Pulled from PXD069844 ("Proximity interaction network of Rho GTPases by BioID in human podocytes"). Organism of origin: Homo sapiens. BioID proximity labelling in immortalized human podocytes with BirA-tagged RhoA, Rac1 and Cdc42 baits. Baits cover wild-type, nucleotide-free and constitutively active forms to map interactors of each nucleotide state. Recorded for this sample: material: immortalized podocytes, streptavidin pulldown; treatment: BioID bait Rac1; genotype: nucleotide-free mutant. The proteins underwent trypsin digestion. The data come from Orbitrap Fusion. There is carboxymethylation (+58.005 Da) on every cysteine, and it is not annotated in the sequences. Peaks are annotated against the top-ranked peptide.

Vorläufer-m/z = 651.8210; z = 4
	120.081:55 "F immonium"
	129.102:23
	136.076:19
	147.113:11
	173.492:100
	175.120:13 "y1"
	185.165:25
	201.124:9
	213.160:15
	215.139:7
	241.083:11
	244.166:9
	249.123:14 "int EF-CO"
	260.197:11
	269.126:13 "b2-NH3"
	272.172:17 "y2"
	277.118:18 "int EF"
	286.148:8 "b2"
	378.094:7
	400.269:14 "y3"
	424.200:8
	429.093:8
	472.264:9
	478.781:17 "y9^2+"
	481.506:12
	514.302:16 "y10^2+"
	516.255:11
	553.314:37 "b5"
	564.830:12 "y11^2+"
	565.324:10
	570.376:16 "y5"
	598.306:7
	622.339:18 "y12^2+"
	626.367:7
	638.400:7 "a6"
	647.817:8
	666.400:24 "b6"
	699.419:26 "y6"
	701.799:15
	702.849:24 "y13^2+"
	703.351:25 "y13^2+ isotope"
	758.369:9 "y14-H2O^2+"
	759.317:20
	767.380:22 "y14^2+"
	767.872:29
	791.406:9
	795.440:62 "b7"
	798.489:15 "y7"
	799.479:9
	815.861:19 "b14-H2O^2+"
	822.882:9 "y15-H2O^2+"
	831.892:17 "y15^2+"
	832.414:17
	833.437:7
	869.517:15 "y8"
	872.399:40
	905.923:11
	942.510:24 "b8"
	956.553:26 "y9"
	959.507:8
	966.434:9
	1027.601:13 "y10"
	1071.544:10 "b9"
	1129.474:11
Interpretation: ERPGLIEFEECDTASAVEGIKPR, confident
Formula: C111H178N30O40S | Calculated mass: 2603.2537 Da | Mass error: +0.4 ppm | Share of listed intensity explained: 54% | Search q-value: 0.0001 | From protein: F-BAR domain only protein 2 (FCHO2, Q0JRZ9)